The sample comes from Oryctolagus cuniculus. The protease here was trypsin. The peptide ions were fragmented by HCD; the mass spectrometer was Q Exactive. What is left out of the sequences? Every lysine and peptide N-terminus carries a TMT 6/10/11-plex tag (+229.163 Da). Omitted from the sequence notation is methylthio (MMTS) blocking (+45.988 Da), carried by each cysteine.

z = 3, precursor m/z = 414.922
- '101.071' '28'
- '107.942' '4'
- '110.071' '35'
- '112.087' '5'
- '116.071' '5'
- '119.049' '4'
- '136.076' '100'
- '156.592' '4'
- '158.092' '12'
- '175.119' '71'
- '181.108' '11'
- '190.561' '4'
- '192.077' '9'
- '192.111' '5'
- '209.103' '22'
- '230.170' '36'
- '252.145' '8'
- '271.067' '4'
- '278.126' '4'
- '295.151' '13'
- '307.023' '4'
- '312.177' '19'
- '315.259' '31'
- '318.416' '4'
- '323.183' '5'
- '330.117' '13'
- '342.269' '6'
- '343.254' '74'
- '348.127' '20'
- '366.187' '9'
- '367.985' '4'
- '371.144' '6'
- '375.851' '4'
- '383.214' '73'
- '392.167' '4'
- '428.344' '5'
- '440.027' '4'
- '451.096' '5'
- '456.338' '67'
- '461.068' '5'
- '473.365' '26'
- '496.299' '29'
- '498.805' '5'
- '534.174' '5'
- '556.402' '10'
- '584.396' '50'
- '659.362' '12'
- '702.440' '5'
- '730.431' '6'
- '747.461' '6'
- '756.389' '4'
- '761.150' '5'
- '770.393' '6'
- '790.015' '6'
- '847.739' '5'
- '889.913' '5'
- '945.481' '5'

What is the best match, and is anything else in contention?
ILQYIAHR
Reliability: firm

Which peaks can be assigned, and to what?
136.076 imm(Y), 343.254 b1+, 383.214 y3+, 175.119 y1+, 456.338 b2+, 584.396 b3+, 230.170 cleaved tag, 110.071 imm(H), 315.259 a1+, 496.299 y4+, 101.071 imm(Q), 209.103 AH internal, 312.177 y2+, 295.151 y2-NH3+, 659.362 y5+, 158.092 y1-NH3+, 181.108 AH-CO internal, 556.402 a3+, 366.187 y3-NH3+, 747.461 b4+, 730.431 b4-NH3+, 770.393 y6-NH3+, 428.344 a2+, 192.111 y3++, 112.087 imm(R-NH3), 156.592 y2++

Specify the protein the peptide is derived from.
Endoribonuclease LACTB2 (LACTB2, G1SUR0), residues 322 to 329.

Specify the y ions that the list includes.
y1, y2, y3, y4 and y5.

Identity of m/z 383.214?
m/z 383.214 corresponds to y3+, i.e. the last 3 residues (AHR), charge 1+.